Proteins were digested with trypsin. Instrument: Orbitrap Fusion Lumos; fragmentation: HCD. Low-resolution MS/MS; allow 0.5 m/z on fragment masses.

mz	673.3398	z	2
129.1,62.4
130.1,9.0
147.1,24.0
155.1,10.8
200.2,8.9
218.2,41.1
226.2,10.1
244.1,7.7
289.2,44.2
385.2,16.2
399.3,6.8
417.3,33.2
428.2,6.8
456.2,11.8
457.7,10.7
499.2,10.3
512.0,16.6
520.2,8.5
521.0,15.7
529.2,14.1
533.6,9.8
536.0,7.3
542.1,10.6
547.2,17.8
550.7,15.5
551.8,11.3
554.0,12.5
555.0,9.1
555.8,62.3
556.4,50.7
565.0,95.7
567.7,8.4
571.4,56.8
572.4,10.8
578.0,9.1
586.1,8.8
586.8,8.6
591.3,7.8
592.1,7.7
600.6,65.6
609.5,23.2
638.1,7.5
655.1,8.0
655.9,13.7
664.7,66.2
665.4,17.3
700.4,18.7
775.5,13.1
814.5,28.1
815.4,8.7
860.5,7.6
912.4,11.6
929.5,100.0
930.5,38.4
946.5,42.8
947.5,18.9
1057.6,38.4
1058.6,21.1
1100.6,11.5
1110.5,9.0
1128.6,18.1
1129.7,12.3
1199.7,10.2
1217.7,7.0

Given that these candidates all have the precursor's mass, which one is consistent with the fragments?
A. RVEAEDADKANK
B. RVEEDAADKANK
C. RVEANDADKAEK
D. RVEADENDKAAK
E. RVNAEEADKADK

D. The b and y ion matches total 6 for A, 5 for B, 6 for C, 17 for D and 4 for E.

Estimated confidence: 0.99
Explained peaks: 129.1: a1 or y1-H2O, 147.1: y1, 200.2: y2-H2O, 218.2: y2, 289.2: y3, 385.2: b3, 417.3: y4, 456.2: b4, 565.0: b10(2+), 571.4: b5, 572.4: b5 iso1, 591.3: b11-H2O(2+), 600.6: b11(2+), 664.7: prec-H2O(2+), 700.4: b6, 775.5: y7, 814.5: b7, 815.4: b7 iso1, 912.4: b8-NH3, 929.5: b8, 930.5: b8 iso1, 1057.6: b9, 1058.6: b9 iso1, 1100.6: a10, 1110.5: b10-H2O, 1128.6: b10, 1129.7: b10 iso1, 1199.7: b11